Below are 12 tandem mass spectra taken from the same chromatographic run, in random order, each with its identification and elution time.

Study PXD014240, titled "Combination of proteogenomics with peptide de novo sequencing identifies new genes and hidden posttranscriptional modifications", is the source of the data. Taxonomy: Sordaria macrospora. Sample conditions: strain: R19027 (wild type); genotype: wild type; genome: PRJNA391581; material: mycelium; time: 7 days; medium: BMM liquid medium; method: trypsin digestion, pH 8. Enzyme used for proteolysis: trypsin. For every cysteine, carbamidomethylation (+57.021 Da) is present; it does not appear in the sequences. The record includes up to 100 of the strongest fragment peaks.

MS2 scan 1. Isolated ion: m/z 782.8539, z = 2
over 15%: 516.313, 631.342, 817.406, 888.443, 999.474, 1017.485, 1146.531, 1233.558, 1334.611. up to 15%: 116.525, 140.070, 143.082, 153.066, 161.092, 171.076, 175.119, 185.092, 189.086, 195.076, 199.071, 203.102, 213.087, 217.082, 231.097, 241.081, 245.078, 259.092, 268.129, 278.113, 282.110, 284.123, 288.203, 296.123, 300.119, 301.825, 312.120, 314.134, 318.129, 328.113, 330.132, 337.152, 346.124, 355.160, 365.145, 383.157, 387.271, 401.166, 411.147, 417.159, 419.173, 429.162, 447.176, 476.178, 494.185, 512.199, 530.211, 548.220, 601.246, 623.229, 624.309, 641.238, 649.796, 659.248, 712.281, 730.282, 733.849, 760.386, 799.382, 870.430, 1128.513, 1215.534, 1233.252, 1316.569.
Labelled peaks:
y1 +R 175.119
y2 +I 288.203
y3 +V 387.271
y4 +E 516.313
y5 +D 631.342
y6 +E 760.386
y7 +G 817.406
y8 +A 888.443
y9 +E 1017.485
y10 +E 1146.531
y11 +S 1233.558
y12 +T 1334.611
b2 +ET 231.097
b4 +TS 419.173
b5 +E 548.220
y8-H2O 870.430
y9-H2O 999.474
y10-H2O 1128.513
b2-H2O 213.087
b3-H2O 314.134
b4-H2O 401.166
b5-H2O 530.211
b6-H2O 659.248
b7-H2O 730.282
a2 203.102
internal-TS-CO 161.092
internal-TS-H2O 171.076
internal-TS 189.086
internal-SE-H2O 199.071
internal-SE 217.082
internal-EE-H2O 241.081
internal-ED 245.078
internal-EE 259.092
internal-TSE-H2O 300.119
internal-EEA-H2O 312.120
internal-TSE 318.129
internal-SEE-H2O 328.113
internal-EEA 330.132
internal-SEE 346.124
internal-SEEA 417.159
internal-TSEE 447.176
Candidates:
1. ETTSEEAGEDEVIR 99%
tR = 23.7 min

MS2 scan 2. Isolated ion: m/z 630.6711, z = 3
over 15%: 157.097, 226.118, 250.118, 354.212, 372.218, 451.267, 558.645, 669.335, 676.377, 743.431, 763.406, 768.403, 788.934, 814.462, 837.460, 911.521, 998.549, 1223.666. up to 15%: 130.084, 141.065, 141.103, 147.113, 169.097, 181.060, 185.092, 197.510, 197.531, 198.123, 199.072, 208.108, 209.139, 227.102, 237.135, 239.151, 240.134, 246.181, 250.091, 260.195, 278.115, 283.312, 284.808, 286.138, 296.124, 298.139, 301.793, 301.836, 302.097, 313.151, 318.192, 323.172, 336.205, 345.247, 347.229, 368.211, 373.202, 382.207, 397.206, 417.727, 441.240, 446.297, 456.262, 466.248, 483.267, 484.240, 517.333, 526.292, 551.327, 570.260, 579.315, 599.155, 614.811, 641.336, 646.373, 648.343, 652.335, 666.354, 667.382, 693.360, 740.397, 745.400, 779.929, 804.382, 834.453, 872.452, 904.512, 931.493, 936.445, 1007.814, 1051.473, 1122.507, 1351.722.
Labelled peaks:
y1 +K 147.113
y2 +L 260.195
y3 +S 347.229
y4 +V 446.297
y5 +A 517.333
y6 +E 646.373
y7 +P 743.431
y7(2+) 372.218
y8 +A 814.462
y9 +P 911.521
y9(2+) 456.262
y10 +S 998.549
y12 +PQ 1223.666
y13(2+) +K 676.377
y15(2+) +PQ 788.934
y15(3+) 526.292
y16(2+) +P 837.460
y16(3+) 558.645
b17(2+) 872.452
y1-NH3 130.084
y13-H2O(2+) 667.382
y15-H2O(2+) 779.929
b2-H2O 199.072
b3-H2O 296.124
a3 286.138
internal-PA-CO 141.103
internal-SP-CO 157.097
internal-PA 169.097
internal-SP 185.092
internal-PQ-CO 198.123
internal-PQ 226.118
internal-PE 227.102
internal-APE 298.139
internal-PQS 313.151
internal-PPQ 323.172
internal-PQK 354.212
internal-PEAV 397.206
internal-PPQK 451.267
internal-PEAVS 484.240
internal-PQKPQS 666.354
Candidates:
1. [Acetyl]-SSPPQKPQSPAPEAVSLK 99%
Apparently also in the isolation window: HVVFGEVADDQSM[Oxidation]NVVK/3 at m/z 630.64, with b2 237.135, y2 246.181, b3 336.205, y3 345.247, b4 483.267, b6 669.335, y6 693.360, b7 768.403, y8 936.445, y9 1051.473, y10 1122.507
tR = 39.1 min

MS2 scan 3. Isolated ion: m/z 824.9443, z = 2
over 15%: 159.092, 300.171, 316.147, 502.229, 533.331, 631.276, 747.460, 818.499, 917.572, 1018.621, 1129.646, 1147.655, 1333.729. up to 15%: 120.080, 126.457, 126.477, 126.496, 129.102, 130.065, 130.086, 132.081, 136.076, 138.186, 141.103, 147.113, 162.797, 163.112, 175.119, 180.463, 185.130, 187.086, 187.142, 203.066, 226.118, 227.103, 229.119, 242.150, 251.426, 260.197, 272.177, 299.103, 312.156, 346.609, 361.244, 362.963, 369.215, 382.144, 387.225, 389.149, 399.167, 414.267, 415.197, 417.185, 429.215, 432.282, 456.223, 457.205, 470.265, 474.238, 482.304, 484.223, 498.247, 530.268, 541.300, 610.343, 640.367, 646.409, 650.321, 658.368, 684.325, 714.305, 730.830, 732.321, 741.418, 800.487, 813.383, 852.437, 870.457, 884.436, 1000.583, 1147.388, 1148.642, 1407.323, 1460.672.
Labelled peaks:
y1 +K 147.113
y2 +I 260.197
y3 +T 361.244
y4 +A 432.282
y5 +T 533.331
y6 +I 646.409
y7 +T 747.460
y8 +A 818.499
y9 +V 917.572
y10 +T 1018.621
y11 +E 1147.655
y12 +W 1333.729
b2 +SD 203.066
b3 +L 316.147
b4 +W 502.229
b5 +E 631.276
b6 +T 732.321
y1-H2O 129.102
y1-NH3 130.086
y4-H2O 414.267
y8-H2O 800.487
y11-H2O 1129.646
y12-H2O(2+) 658.368
b4-H2O 484.223
b6-H2O 714.305
b7-H2O 813.383
a4 474.238
internal-DL 229.119
internal-LW-CO 272.177
internal-LW 300.171
internal-ATIT 387.225
internal-DLW 415.197
internal-LWE 429.215
W immonium 159.092
Candidates:
1. SDLWETVATITATIK 99%
tR = 100.4 min

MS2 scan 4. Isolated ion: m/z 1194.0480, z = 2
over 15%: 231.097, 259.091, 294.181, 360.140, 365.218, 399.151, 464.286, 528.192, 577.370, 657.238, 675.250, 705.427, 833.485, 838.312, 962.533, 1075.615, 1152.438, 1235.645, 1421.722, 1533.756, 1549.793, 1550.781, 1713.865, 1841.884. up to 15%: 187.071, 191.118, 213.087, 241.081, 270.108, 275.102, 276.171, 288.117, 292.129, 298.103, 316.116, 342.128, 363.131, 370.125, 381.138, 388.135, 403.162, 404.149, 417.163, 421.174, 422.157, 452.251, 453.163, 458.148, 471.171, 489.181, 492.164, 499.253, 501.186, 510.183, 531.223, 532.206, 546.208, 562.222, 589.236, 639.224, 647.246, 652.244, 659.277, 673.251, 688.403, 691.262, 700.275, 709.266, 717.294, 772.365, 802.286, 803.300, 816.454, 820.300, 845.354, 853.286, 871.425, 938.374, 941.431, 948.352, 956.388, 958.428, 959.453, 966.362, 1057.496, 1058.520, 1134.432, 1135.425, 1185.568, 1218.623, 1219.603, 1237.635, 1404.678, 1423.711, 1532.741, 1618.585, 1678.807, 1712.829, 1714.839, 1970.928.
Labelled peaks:
y2 +FK 294.181
y3 +A 365.218
y4 +V 464.286
y5 +L 577.370
y6 +Q 705.427
y7 +Q 833.485
y8 +E 962.533
y9 +L 1075.615
y10 +C 1235.645
y11 +W 1421.722
y12 +Q 1549.793
y13 +Y 1712.829
y14 +E 1841.884
y15 +E 1970.928
b2 +GE 187.071
b3 +T 288.117
b4 +E 417.163
b5 +E 546.208
b6 +E 675.250
b7 +Y 838.312
b8 +Q 966.362
b9 +W 1152.438
y2-H2O 276.171
y6-NH3 688.403
y7-NH3 816.454
y10-NH3 1218.623
y11-NH3 1404.678
y12-NH3 1532.741
b3-H2O 270.108
b4-H2O 399.151
b5-H2O 528.192
b6-H2O 657.238
b7-H2O 820.300
b8-H2O 948.352
b9-H2O 1134.432
b9-NH3 1135.425
a8 938.374
internal-ET-H2O 213.087
internal-ET 231.097
internal-EE-H2O 241.081
internal-EE 259.091
internal-YQ 292.129
internal-ETE-H2O 342.128
internal-ETE 360.140
internal-EEE-H2O 370.125
internal-EEE 388.135
internal-CLE 403.162
internal-EYQ 421.174
internal-EEY 422.157
internal-ETEE 489.181
internal-LEQQ 499.253
internal-CLEQ 531.223
y12-NH3 iso1 1533.756
Candidates:
1. GETEEEYQWCLEQQLVAFK 99%
tR = 82.0 min

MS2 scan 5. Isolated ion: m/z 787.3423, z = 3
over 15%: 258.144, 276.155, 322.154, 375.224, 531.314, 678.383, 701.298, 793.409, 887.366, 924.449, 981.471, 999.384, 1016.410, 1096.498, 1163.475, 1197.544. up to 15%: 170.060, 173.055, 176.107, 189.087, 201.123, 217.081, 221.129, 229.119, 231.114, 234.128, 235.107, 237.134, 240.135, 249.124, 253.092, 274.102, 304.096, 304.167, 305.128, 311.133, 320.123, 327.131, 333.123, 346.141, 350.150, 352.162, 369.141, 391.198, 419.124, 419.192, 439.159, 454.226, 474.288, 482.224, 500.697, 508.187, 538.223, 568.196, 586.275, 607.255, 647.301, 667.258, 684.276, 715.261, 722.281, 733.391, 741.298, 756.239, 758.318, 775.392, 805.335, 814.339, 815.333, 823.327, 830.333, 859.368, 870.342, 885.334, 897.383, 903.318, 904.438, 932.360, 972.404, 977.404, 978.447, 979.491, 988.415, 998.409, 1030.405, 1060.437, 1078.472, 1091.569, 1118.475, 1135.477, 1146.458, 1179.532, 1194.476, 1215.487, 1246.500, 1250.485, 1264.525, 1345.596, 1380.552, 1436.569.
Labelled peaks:
y2 +EK 276.155
y3 +V 375.224
y4 +V 474.288
y5 +G 531.314
y6 +F 678.383
y7 +D 793.409
y8 +M 924.449
y9 +G 981.471
y10 +D 1096.498
y11 +T 1197.544
b2 +WY 350.150
b4 +VH 586.275
b5 +D 701.298
b6 +G 758.318
b7 +E 887.366
b8 +E 1016.410
b9 +F 1163.475
b10 +T 1264.525
b12 +DG 1436.569
y2-H2O 258.144
y7-H2O 775.392
y11-H2O 1179.532
a2 322.154
a7 859.368
a8 988.415
a9 1135.477
internal-DG 173.055
internal-TD-CO 189.087
internal-VE-CO 201.123
internal-TD 217.081
internal-FT-CO 221.129
internal-VE 229.119
internal-FT-H2O 231.114
internal-VH 237.134
internal-FT 249.124
internal-HD 253.092
internal-TDG 274.102
internal-DGM 304.096
internal-FGV 304.167
internal-DFG 320.123
internal-VHD 352.162
internal-DGMD 419.124
internal-DFGV 419.192
internal-HDGE 439.159
Candidates:
1. WYVHDGEEFTDGMDFGVVEK 99%
tR = 68.4 min

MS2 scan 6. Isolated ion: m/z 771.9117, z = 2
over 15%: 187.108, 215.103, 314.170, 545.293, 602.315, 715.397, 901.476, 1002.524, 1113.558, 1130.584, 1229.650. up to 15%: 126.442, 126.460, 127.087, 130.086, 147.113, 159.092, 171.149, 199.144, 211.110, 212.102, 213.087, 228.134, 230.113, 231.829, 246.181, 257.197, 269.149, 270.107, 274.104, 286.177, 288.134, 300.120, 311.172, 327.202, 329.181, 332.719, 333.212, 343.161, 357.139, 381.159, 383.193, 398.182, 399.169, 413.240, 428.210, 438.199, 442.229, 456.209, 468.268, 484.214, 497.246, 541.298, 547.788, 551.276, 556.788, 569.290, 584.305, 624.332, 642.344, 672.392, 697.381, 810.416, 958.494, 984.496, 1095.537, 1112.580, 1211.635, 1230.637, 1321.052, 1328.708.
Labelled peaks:
y1 +K 147.113
y2 +V 246.181
y3 +S 333.212
y5 +PD 545.293
y6 +G 602.315
y7 +L 715.397
y8 +W 901.476
y9 +T 1002.524
y10 +Q 1130.584
y11 +V 1229.650
y12 +V 1328.708
b2 +DV 215.103
b3 +V 314.170
b4 +V 413.240
b5 +Q 541.298
b6 +T 642.344
y1-NH3 130.086
y6-H2O 584.305
y7-H2O 697.381
y10-H2O 1112.580
y10-NH3 1113.558
y10-H2O(2+) 556.788
y11-H2O 1211.635
b6-H2O 624.332
b7-H2O 810.416
a2 187.108
a3 286.177
internal-VV-CO 171.149
internal-VV 199.144
internal-QT-H2O 212.102
internal-PD 213.087
internal-VQ 228.134
internal-QT 230.113
internal-GPD 270.107
internal-TW 288.134
internal-PDS 300.120
internal-VQT-H2O 311.172
internal-VVQ 327.202
internal-VQT 329.181
internal-GPDS 357.139
internal-LGPD 383.193
W immonium 159.092
Candidates:
1. DVVVQTWLGPDSVK 99%
tR = 69.6 min

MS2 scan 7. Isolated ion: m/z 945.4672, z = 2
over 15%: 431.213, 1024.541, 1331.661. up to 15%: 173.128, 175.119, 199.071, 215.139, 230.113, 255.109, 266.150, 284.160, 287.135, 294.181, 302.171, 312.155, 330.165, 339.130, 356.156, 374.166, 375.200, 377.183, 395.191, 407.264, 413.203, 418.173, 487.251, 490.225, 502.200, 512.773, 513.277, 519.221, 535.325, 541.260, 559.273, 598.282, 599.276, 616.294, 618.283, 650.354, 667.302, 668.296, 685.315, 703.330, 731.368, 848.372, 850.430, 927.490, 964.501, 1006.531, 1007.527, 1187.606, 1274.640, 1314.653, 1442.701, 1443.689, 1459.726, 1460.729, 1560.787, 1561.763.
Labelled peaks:
y1 +R 175.119
y3 +AE 375.200
y4 +D 490.225
y5 +Q 618.283
y6 +L 731.368
y8 +PV 927.490
y9 +P 1024.541
y9(2+) 512.773
y10 +Y 1187.606
y11 +S 1274.640
y12 +G 1331.661
y13 +Q 1459.726
b3 +[Acetyl]-SSI 330.165
b4 +T 431.213
b5 +Q 559.273
b6 +G 616.294
b7 +S 703.330
y2-NH3 287.135
y9-H2O 1006.531
y13-NH3 1442.701
b2-H2O 199.071
b3-H2O 312.155
b4-H2O 413.203
b5-H2O 541.260
b6-H2O 598.282
b7-H2O 685.315
b8-H2O 848.372
a3 302.171
internal-IT 215.139
internal-TQ 230.113
internal-PPV 294.181
internal-TQGS 374.166
internal-PPVL 407.264
internal-PPVLQ 535.325
internal-PPVLQD 650.354
y13 iso1 1460.729
Candidates:
1. [Acetyl]-SSITQGSYPPVLQDAER 99%
tR = 71.1 min

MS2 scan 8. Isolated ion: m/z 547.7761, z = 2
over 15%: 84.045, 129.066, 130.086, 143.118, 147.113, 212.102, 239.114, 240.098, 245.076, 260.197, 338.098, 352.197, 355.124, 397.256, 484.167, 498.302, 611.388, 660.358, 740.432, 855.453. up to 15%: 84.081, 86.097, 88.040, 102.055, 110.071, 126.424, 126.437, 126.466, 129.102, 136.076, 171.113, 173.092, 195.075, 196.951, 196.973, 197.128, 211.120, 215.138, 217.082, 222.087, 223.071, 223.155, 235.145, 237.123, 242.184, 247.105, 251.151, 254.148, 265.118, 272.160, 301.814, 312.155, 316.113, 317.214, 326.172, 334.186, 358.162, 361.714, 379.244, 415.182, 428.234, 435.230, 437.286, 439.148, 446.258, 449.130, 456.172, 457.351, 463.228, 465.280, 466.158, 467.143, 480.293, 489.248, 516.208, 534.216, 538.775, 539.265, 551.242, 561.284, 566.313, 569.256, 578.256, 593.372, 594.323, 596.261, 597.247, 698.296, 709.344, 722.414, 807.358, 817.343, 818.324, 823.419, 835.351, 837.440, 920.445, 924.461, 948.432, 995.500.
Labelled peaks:
y1 +K 147.113
y2 +I 260.197
y3 +H 397.256
y4 +T 498.302
y5 +I 611.388
y6 +E 740.432
y7 +D 855.453
y7(2+) 428.234
b2 +[Gln->pyro-Glu]-QQ 240.098
b3 +D 355.124
b4 +E 484.167
b5 +I 597.247
b6 +T 698.296
b7 +H 835.351
b8 +I 948.432
y1-H2O 129.102
y1-NH3 130.086
y2-H2O 242.184
y3-H2O 379.244
y4-H2O 480.293
y5-H2O 593.372
y6-H2O 722.414
y6-H2O(2+) 361.714
y7-H2O 837.440
b2-H2O 222.087
b2-NH3 223.071
b3-NH3 338.098
b4-H2O 466.158
b4-NH3 467.143
b7-H2O 817.343
b7-NH3 818.324
a1 84.045
a2 212.102
a4 456.172
a5 569.256
a7 807.358
a8 920.445
p-H2O(2+) 538.775
p-NH3(2+) 539.265
internal-IT-H2O 197.128
internal-TH-CO 211.120
internal-IT 215.138
internal-DE-CO 217.082
internal-HI-CO 223.155
internal-TH 239.114
internal-DE 245.076
internal-HI 251.151
internal-ITH-H2O 334.186
internal-ITH 352.197
internal-DEI 358.162
internal-ITHI 465.280
K-NH3 immonium 84.081
L/I immonium 86.097
D immonium 88.040
E immonium 102.055
H immonium 110.071
Candidates:
1. [Gln->pyro-Glu]-QQDEITHIK 99%
Apparently also in the isolation window: VATYVDEAVK/2 at m/z 547.79, with b2 171.113, b3 272.160, y4 446.258, y5 561.284, y6 660.358, y7 823.419, y8 924.461, y9 995.500
tR = 25.5 min

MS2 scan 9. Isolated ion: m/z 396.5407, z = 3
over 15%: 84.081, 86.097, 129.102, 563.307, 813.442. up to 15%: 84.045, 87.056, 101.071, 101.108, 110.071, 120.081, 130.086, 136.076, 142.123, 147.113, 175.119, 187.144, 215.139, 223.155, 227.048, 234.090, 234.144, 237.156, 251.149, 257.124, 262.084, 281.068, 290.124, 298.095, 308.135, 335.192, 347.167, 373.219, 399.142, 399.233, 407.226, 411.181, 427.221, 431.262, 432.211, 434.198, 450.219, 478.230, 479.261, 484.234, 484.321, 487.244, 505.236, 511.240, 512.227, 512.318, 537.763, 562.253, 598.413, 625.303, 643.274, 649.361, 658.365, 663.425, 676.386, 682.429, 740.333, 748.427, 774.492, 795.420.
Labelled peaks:
y1 +K 147.113
y2 +S 234.144
y3 +T 335.192
y4 +D 450.219
y5 +L 563.307
y6 +I 676.386
y7 +H 813.442
y7(2+) 407.226
y8(2+) +C 487.244
y9(2+) +T 537.763
b2 +IT 215.139
b4 +CH 512.227
y1-H2O 129.102
y1-NH3 130.086
y4-H2O 432.211
y8-H2O(2+) 478.230
a2 187.144
a4 484.234
internal-HI-CO 223.155
internal-TC-CO 234.090
internal-HI 251.149
internal-TC 262.084
internal-CH 298.095
internal-TCH 399.142
internal-CHI 411.181
internal-HILD 479.261
K-NH3 immonium 84.081
L/I immonium 86.097
K immonium 101.108
H immonium 110.071
Candidates:
1. ITCHILDTSK 99%
Apparently also in the isolation window: IRELIGASGDR/3 at m/z 396.22, with y1 175.119, y3 347.167, b3 399.233, y4 434.198, y5 505.236, b4 512.318, y6 562.253
tR = 18.0 min

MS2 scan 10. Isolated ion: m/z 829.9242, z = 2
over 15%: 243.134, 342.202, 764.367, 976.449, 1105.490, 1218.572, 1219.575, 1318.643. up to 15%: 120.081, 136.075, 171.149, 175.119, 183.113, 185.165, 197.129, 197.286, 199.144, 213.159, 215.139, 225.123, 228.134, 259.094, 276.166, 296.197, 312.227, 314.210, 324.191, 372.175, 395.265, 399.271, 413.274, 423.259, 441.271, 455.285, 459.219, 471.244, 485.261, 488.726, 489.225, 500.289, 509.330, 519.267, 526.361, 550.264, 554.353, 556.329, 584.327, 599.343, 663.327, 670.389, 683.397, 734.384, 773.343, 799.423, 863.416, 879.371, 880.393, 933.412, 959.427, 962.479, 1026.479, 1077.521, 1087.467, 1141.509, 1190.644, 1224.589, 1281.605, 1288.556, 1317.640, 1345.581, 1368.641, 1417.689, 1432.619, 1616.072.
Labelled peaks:
y1 +R 175.119
y2 +T 276.166
y4 +GW 519.267
y7 +TGS 764.367
y9 +PD 976.449
y9(2+) 488.726
y10 +E 1105.490
y11 +L 1218.572
y12 +V 1317.640
b2 +EL 243.134
b3 +V 342.202
b4 +V 441.271
b5 +L 554.353
b6 +E 683.397
y9-NH3 959.427
b2-H2O 225.123
b3-H2O 324.191
b4-H2O 423.259
a2 215.139
a3 314.210
a4 413.274
a5 526.361
internal-VV-CO 171.149
internal-LV-CO 185.165
internal-VV 199.144
internal-LV 213.159
internal-LVV 312.227
y11 iso1 1219.575
y12 iso1 1318.643
Candidates:
1. ELVVLEPDTGSGWTR 99%
tR = 64.7 min

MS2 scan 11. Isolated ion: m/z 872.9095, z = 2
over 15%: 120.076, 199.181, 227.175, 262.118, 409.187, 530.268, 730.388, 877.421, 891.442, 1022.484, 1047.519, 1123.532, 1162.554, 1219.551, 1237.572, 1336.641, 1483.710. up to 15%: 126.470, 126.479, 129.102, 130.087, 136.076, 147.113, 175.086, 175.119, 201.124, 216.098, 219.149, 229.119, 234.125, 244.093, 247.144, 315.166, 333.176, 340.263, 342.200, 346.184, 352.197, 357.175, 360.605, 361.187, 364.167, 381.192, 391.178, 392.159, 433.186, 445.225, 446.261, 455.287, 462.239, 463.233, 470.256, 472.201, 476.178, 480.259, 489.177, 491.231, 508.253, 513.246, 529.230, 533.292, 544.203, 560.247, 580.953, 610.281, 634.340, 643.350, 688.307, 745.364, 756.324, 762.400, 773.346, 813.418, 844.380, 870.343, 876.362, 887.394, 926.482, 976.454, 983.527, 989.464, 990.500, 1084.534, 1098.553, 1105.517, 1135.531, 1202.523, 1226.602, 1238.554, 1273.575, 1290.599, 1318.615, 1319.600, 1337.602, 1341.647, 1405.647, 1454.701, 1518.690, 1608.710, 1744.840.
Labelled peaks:
y1 +K 147.113
y3 +AD 333.176
y4 +L 446.261
y5 +S 533.292
y6 +T 634.340
y7 +Q 762.400
y8 +E 891.442
y9 +M 1022.484
y10 +T 1123.532
y11 +N 1237.572
y12 +V 1336.641
b2 +FN 262.118
b3 +F 409.187
b4 +V 508.253
y1-H2O 129.102
y1-NH3 130.087
y3-H2O 315.166
y10-H2O 1105.517
y11-H2O 1219.551
y11-H2O(2+) 610.281
b3-H2O 391.178
b3-NH3 392.159
b4-NH3 491.231
a2 234.125
a3 381.192
a4 480.259
internal-SL 201.124
internal-NT 216.098
internal-FV-CO 219.149
internal-FV 247.144
internal-NFV 361.187
internal-NTME 476.178
Candidates:
1. FNFVNTMEQTSLADK 90%
tR = 62.3 min

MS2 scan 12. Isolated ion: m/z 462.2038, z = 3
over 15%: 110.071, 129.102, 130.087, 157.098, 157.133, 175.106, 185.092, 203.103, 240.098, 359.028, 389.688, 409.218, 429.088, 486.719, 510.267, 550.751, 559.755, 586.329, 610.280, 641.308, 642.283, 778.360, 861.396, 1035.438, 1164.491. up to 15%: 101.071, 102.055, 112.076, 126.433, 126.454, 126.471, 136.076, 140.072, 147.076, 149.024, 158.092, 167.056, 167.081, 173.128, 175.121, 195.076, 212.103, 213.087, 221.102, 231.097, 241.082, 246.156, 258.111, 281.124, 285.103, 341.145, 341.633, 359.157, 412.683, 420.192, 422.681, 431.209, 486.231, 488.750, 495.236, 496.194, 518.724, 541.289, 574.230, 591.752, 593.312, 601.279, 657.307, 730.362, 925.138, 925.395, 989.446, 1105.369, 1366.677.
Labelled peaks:
y1 +R 175.121
y2 +A 246.156
y3 +Y 409.218
y4 +T 510.267
y5 +M 641.308
y6 +H 778.360
y6(2+) 389.688
y7 +M[Oxidation] 925.395
y9(2+) +EQ 591.752
y10(2+) +T 642.283
b2 +TT 203.103
y1-NH3 158.092
y8-H2O 1035.438
y8-NH3(2+) 518.724
y9-H2O 1164.491
y9-CH4SO(2+) 559.755
y10-CH4SO(2+) 610.280
b2-H2O 185.092
a2 175.106
internal-TE-H2O 213.087
internal-TE 231.097
internal-M[Oxidation]H 285.103
internal-TEQ-H2O 341.145
internal-TEQ 359.157
Q immonium 101.071
E immonium 102.055
H immonium 110.071
Y immonium 136.076
Candidates:
1. TTEQM[Oxidation]HMTYAR 99%
tR = 5.1 min